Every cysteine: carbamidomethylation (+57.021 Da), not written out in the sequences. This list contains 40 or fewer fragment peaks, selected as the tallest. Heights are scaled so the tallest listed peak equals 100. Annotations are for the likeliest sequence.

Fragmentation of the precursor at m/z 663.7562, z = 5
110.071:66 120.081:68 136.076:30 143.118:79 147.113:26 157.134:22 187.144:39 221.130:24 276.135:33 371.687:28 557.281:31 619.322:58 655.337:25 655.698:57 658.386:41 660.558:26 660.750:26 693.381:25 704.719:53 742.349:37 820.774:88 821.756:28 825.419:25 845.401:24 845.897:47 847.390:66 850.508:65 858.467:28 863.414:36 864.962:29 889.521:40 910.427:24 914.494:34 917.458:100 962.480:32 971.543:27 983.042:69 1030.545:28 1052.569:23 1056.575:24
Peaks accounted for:
mz,ion
147.11,y1
557.28,y4
371.69,y6(2+)
619.32,y11(2+)
889.52,b7
864.96,b16(2+)
914.49,b17(2+)
693.38,b19(3+)
820.77,b23(3+)
858.47,b24(3+)
1030.55,b19-H2O(2+)
110.07,imm H
120.08,imm F
136.08,imm Y
Potential peptides:
1. YRPVLLFLAHGESSTGVLHPLDGIGQLCHK (90%)
Formula: C150H236N42O41S | Calculated monoisotopic mass: 3313.7394 Da | Matched intensity: 36% | Bond coverage: 8 of 29 | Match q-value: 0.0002 | Residues whose order the peaks leave open: Y1-F7, L8-G16, L18-H19, P20-G23, G25-Q26, L27-H29

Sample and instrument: Sample organism: Scophthalmus maximus. Recorded for this sample: material: liver lipid droplets; time: 48 hours post-injection; treatment: PBS injection (control). Digestion: trypsin. Fragmentation: HCD; instrument: Q Exactive HF.